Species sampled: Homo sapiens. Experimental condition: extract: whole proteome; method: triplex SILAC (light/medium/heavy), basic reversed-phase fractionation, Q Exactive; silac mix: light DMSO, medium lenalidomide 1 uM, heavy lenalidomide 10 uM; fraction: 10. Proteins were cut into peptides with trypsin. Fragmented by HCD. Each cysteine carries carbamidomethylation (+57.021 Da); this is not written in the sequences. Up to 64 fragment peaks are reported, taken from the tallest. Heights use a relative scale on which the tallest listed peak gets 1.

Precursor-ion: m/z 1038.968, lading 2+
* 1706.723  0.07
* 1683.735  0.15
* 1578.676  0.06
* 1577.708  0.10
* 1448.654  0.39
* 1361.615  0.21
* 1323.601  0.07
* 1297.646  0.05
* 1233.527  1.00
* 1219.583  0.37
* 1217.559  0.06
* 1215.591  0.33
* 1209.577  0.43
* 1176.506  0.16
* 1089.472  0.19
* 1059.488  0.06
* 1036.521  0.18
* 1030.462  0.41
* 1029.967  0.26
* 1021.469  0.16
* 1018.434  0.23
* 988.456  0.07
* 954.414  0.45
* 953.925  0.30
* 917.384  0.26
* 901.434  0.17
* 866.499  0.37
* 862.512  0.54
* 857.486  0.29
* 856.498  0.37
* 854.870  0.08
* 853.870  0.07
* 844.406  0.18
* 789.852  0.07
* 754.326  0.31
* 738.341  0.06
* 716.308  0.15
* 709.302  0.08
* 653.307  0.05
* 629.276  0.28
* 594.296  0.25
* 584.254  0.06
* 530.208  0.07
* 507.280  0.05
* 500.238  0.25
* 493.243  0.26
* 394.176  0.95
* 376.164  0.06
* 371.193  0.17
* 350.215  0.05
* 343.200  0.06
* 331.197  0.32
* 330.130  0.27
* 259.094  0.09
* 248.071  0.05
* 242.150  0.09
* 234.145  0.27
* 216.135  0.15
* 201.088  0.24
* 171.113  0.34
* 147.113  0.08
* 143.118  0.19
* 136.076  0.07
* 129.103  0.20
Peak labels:
129.103  y1-H2O
136.076  imm Y
143.118  a2
147.113  y1
171.113  b2
201.088  internal-AE
216.135  y2-H2O
234.145  y2
242.150  b3
248.071  internal-CS
259.094  internal-EE
330.130  internal-AEE
343.200  a4
371.193  b4
376.164  y3-H2O
394.176  y3
493.243  y4
500.238  b5
594.296  y5
629.276  b6
653.307  b13-H2O(2+)
716.308  b7
754.326  y6
844.406  b8
853.870  y15(2+)
901.434  b9
917.384  y7
953.925  y17(2+)
988.456  b10
1018.434  y8
1029.967  parent-H2O(2+)
1030.462  parent-NH3(2+)
1059.488  b11
1089.472  y9
1176.506  y10
1233.527  y11
1323.601  b13
1361.615  y12
1448.654  y13
1577.708  y14
1683.735  b16
1706.723  y15
Possible sequences:
- AVAEEESKGSATYCTVCSK (prob. 99%)
Theoretical neutral mass: 2075.9140 Da; Protein's organism: Homo sapiens; Measured neutral mass: 2075.921 Da; Residues the ladder does not order: A1-V2